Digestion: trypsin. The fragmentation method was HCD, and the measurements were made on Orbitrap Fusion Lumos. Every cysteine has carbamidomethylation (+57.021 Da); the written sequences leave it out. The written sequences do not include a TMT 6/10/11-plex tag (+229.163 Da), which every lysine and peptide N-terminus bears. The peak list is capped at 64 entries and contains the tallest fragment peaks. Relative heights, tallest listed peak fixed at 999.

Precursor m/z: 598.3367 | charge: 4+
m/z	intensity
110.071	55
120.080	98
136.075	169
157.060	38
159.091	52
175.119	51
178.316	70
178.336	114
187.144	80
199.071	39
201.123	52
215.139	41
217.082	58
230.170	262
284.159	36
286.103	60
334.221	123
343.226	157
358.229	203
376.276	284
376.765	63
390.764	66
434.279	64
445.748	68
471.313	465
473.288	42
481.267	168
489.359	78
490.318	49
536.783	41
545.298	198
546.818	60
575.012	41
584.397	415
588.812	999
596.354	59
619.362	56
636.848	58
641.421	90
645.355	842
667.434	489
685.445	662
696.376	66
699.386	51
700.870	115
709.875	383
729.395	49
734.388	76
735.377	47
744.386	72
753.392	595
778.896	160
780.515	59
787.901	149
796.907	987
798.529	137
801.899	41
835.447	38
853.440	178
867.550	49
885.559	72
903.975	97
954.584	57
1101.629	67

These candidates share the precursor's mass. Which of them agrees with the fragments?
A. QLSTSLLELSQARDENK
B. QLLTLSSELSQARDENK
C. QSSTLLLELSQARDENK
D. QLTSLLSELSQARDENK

The answer is B. Counting the matched b and y ions gives 13 for A, 20 for B, 12 for C and 15 for D.

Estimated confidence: 0.99
Assigned peaks: int(LT-CO) 187.144, int(SE-H2O) 199.071, int(LS) 201.123, int(LT) 215.139, int(SE) 217.082, intact tag 230.170, b1 358.229, y1 376.276, y5++ 445.748, b2 471.313, y2-NH3 473.288, y6++ 481.267, y2 490.318, y7-NH3++ 536.783, y7++ 545.298, b3 584.397, y8++ 588.812, y3 619.362, y9++ 645.355, b4-H2O 667.434, b4 685.445, y10-H2O++ 700.870, y10++ 709.875, y4 734.388, y11-H2O++ 744.386, y11++ 753.392, b5-H2O 780.515, y12-H2O++ 787.901, y12++ 796.907, b5 798.529, b6-H2O 867.550, b6 885.559, y14++ 903.975, b7-H2O 954.584, b8 1101.629